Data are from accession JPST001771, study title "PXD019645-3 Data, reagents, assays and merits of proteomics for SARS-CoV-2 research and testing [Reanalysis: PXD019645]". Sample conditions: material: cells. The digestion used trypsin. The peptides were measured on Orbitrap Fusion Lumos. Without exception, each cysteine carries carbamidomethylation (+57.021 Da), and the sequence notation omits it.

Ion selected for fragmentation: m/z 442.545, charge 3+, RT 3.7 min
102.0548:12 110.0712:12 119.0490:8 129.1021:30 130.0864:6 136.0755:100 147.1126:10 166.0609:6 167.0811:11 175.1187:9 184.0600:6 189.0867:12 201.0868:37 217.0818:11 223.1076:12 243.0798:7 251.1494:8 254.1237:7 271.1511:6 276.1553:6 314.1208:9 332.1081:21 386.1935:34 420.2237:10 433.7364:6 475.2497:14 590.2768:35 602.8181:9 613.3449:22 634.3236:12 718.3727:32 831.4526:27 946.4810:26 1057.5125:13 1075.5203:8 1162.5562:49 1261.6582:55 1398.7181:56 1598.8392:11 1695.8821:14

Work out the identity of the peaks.
imm(E): 102.0548
y1-H2O+: 129.1021
y1-NH3+: 130.0864
imm(Y): 136.0755
y1+: 147.1126
internal SE-CO: 189.0867
internal SE: 217.0818
a2+: 223.1076
y2+: 276.1553
internal SED: 332.1081
y4+: 475.2497
y5+: 590.2768
y6+: 718.3727
y7+: 831.4526
y8+: 946.4810
y9-H2O+: 1057.5125
y9+: 1075.5203
y10+: 1162.5562

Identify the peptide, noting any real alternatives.
* YSEDLKDAQEK (99%)

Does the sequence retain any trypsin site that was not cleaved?
1 skipped, after K6.

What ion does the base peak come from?
At m/z 136.0755 the ion is imm(Y), which denotes the immonium ion of tyrosine.

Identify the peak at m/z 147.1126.
You are looking at y1+ at m/z 147.1126, which corresponds to the last residue (K), charge 1+.